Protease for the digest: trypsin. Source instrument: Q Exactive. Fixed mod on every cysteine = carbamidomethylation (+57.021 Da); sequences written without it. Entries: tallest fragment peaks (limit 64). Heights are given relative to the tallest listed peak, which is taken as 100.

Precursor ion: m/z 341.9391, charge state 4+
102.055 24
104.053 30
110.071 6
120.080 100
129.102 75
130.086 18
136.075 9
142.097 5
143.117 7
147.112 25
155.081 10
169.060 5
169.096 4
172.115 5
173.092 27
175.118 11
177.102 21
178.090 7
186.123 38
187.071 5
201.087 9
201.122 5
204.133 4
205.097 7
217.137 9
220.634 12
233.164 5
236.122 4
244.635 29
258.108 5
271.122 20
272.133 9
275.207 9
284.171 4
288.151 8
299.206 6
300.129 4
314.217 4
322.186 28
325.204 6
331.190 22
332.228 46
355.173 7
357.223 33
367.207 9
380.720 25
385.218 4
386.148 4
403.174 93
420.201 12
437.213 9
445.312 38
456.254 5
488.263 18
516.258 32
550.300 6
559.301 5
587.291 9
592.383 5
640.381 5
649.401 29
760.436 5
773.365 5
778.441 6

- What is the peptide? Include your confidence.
  MRDIAEGFLGKK
Reliability: 99%

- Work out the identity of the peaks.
  147.112: y1 +K
275.207: y2 +K
332.228: y3 +G
445.312: y4 +L
592.383: y5 +F
649.401: y6 +G
325.204: y6^2
217.137: y6^3
778.441: y7 +E
288.151: b2 +MR
403.174: b3 +D
516.258: b4 +I
587.291: b5 +A
773.365: b7 +EG
129.102: y1-H2O
130.086: y1-NH3
314.217: y3-H2O
760.436: y7-H2O
380.720: y7-H2O^2
271.122: b2-NH3
386.148: b3-NH3
488.263: a4
559.301: a5
169.060: internal EG-H2O
173.092: internal AE-CO
177.102: internal GF-CO
186.123: internal GK
187.071: internal EG
201.087: internal AE
205.097: internal GF
258.108: internal AEG
272.133: internal RD
299.206: internal LGK
385.218: internal RDI
456.254: internal RDIA
102.055: immonium E
104.053: immonium M
120.080: immonium F

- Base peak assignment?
  The annotation at m/z 120.080 is immonium F, which stands for the immonium ion of phenylalanine.

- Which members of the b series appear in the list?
  b2, b3, b4, b5 and b7.

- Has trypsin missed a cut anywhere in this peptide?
  2, C-terminal to R2 and K11.